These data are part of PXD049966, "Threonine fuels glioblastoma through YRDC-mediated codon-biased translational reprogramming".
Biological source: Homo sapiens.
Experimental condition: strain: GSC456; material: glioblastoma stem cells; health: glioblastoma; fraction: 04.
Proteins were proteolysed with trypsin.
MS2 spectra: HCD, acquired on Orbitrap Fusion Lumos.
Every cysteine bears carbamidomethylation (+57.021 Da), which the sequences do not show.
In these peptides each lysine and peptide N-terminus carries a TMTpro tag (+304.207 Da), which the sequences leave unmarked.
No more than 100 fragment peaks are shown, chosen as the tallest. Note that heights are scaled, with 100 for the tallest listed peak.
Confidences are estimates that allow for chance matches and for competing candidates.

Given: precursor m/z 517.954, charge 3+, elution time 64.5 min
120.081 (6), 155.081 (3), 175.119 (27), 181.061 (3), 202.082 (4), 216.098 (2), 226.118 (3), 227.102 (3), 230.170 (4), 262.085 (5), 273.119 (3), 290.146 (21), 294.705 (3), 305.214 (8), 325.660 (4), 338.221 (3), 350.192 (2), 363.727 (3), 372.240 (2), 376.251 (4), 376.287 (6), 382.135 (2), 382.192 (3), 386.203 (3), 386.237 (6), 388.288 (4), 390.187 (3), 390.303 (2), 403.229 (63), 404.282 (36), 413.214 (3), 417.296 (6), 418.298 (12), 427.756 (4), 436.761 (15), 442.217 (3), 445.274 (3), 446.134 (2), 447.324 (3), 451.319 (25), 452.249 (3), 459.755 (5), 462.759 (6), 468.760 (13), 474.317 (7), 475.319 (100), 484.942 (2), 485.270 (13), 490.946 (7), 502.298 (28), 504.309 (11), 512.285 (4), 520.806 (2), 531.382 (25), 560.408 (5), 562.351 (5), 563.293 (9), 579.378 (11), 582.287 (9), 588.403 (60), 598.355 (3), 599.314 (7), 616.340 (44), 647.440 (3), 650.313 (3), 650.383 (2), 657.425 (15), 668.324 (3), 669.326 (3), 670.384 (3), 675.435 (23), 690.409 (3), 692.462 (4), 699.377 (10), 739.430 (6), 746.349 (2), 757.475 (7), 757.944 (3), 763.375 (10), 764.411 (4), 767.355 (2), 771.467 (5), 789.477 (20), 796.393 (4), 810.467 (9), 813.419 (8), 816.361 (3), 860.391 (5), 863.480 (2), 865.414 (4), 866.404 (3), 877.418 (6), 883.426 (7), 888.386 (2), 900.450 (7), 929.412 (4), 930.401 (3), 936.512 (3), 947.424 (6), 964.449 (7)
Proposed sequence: VALSNM(+15.99)NVIDR [confident]
PTMs: oxidation on M6
Monoisotopic mass: 1550.8411 Da
Cleavages seen: 10 of 10
Observed mass: 1550.840 Da
Order taken from the database: none
Peak annotations: b2 (475.319) | y3 (403.229) | b3 (588.403) | y5 (616.340) | b1 (404.282) | y4 (502.298) | y1 (175.119) | b4 (675.435) | y2 (290.146) | b5 (789.477) | b4-H2O (657.425) | y4-NH3 (485.270) | y6 (763.375) | y6-CH4SO (699.377) | cleaved tag (305.214) | y7-CH4SO (813.419) | y8 (964.449) | y8-CH4SO (900.450) | y5-NH3 (599.314) | y8-NH3 (947.424) | a1 (376.287) | y7 (877.418) | int(NM(+15.99)) (262.085) | a3 (560.408) | b5-H2O (771.467) | y7-NH3 (860.391) | int(SN) (202.082) | y2-NH3 (273.119) | a2 (447.324) | y6 2+ (382.192) | y3-NH3 (386.203) | b6 (936.512) | a4 (647.440) | y6-CH4SO 2+ (350.192) | y6-NH3 (746.349)